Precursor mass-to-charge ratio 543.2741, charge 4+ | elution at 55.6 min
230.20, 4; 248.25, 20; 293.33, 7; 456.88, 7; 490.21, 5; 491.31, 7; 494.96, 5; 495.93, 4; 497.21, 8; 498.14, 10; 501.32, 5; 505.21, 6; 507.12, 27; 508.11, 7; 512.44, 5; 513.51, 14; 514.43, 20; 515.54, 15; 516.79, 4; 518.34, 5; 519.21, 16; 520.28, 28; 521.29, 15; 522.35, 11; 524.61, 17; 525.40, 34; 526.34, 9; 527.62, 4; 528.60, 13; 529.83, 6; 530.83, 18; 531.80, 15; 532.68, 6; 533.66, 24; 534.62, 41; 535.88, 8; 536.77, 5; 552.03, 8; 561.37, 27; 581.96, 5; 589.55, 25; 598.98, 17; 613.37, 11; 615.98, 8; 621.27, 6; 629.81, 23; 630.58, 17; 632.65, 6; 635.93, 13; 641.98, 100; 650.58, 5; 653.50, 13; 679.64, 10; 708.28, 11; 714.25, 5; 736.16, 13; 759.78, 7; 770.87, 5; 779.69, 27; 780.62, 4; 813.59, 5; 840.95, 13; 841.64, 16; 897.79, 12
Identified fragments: {"248.25": "y2 +TK", "490.21": "y4 +IE", "653.50": "y5 +Y", "456.88": "y7(2+) +VC[Carbamidomethyl]", "525.40": "y8(2+) +H", "581.96": "y9(2+) +L", "650.58": "y10(2+) +H", "736.16": "y12(2+) +GN", "779.69": "y13(2+) +S", "613.37": "b5", "561.37": "b10(2+)", "629.81": "b11(2+) +H", "679.64": "b12(2+) +V", "840.95": "b14(2+) +C[Carbamidomethyl]Y", "897.79": "b15(2+) +I", "641.98": "b16(3+) +E", "230.20": "y2-18", "497.21": "b4-17"}
Peptide call: LRDEVSGNHLHVC[Carbamidomethyl]YIETK [99%]
Modified residues: carbamidomethylation on C13
Chemical formula: C93H148N28O30S
Theoretical neutral mass: 2169.0637 Da
Matched intensity: 39%
Backbone bonds with an ion: 11 of 17
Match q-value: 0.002
Precursor neutral mass: 2169.067 Da

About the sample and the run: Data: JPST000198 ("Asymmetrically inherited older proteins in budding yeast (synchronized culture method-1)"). The sample analysed here came from Saccharomyces cerevisiae. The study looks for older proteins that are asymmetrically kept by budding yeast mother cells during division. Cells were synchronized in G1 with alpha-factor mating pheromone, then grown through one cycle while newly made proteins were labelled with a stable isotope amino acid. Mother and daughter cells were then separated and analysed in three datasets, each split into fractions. Conditions of this sample: material: mother cells; treatment: alpha-factor synchronization; time: one cell cycle after G1 release; fraction: fraction 13. Proteins were proteolysed with trypsin. Note that the instrument was LTQ Orbitrap. Fragment m/z values are accurate only to about 0.5.